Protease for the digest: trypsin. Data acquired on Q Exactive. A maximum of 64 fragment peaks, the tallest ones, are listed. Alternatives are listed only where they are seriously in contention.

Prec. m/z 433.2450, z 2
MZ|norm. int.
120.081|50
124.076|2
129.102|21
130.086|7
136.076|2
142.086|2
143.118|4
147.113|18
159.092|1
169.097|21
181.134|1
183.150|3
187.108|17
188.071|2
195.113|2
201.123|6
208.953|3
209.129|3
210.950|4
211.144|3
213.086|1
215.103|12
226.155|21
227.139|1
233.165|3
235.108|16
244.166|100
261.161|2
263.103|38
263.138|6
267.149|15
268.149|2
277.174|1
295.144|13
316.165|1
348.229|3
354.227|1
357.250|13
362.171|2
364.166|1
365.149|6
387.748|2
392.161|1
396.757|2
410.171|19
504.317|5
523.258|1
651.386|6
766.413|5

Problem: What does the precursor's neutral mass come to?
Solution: By the relation M = (m/z − 1.00728) × 2, M is 864.475 Da.

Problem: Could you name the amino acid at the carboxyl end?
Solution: K, lysine.

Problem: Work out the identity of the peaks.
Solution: 120.08 immonium F, 129.10 y1-H2O, 130.09 y1-NH3, 147.11 y1, 183.15 internal LP-CO, 187.11 a2, 211.14 internal LP, 215.10 b2, 226.16 y2-H2O, 227.14 y2-NH3, 233.17 internal FL-CO, 235.11 internal DF-CO, 244.17 y2, 261.16 internal FL, 263.10 internal DF, 267.15 internal FF-CO, 295.14 internal FF, 357.25 y3, 362.17 b3, 410.17 internal DFF, 504.32 y4, 523.26 internal DFFL, 651.39 y5, 766.41 y6

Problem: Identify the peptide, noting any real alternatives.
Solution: VDFFLPK - confident, 99%

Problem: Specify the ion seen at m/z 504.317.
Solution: The ion y4 gives the peak at m/z 504.317; it corresponds to the last 4 residues (FLPK), charge 1+.

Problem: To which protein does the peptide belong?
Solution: Small ribosomal subunit protein uS5 (AA0117_g2413, A0A177E3F8, Alternaria alternata), residues 76 to 82; the same sequence is also encoded elsewhere (other genes: 2).

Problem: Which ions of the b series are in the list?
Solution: b2 and b3.